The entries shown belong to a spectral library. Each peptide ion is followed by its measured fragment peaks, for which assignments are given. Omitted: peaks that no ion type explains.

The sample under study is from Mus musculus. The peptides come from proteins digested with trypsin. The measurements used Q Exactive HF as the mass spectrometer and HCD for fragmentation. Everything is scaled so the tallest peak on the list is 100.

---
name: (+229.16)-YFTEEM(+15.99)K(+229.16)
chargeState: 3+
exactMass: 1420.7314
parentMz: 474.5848
Mz: [376.276, 230.170, 393.233, 120.081, 540.302, 102.055, 459.313, 365.239, 623.339, 641.350, 512.307, 588.356, 770.393, 523.311, 613.355, 742.397, 136.076]
rel: [100, 75, 53, 34, 30, 25, 25, 17, 17, 13, 11, 9, 8, 7, 6, 5, 4]
annotation: ["y1", "intact tag", "b1", "imm. F", "b2", "imm. E", "y2-64", "a1", "b3-18", "b3", "a2", "y3-64", "b4", "y2", "a3", "a4", "imm. Y"]
Confidence: 99%

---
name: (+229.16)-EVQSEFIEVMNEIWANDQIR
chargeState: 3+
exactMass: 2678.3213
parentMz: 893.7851
Mz: [802.414, 949.483, 902.447, 120.081, 586.340, 1191.607, 416.261, 716.368, 175.119, 1062.566, 244.093, 102.055, 1015.530, 458.280, 645.331, 1258.616, 673.371, 243.134, 159.092, 230.170, 359.212, 921.486, 1389.654, 246.091, 655.360, 199.071, 390.202, 229.118, 1144.572, 774.420, 226.082, 201.123, 375.133, 158.092, 101.071, 398.251, 288.202, 531.287, 186.087, 217.082, 104.053, 885.417]
rel: [100, 97, 71, 66, 33, 32, 32, 31, 25, 23, 18, 17, 16, 15, 15, 14, 14, 13, 12, 12, 10, 10, 9, 8, 8, 8, 7, 7, 7, 7, 7, 7, 7, 6, 6, 6, 6, 6, 5, 5, 5, 5]
annotation: ["b5", "b6", "y7", "imm. F", "b3", "b8", "y3", "y6", "y1", "b7", "NE internal", "imm. E", "y8", "b2", "y5", "y10", "b4", "IE internal", "imm. W", "intact tag", "b1", "a6", "y11", "MN internal", "b4-18", "SE-18 internal", "EFI internal", "EV internal", "y9", "a5", "NE-18 internal", "EV-28 internal", "MNE internal", "y1-17", "imm. Q", "y3-18", "y2", "y4", "AN internal", "SE internal", "imm. M", "y7-17"]
Confidence: 99%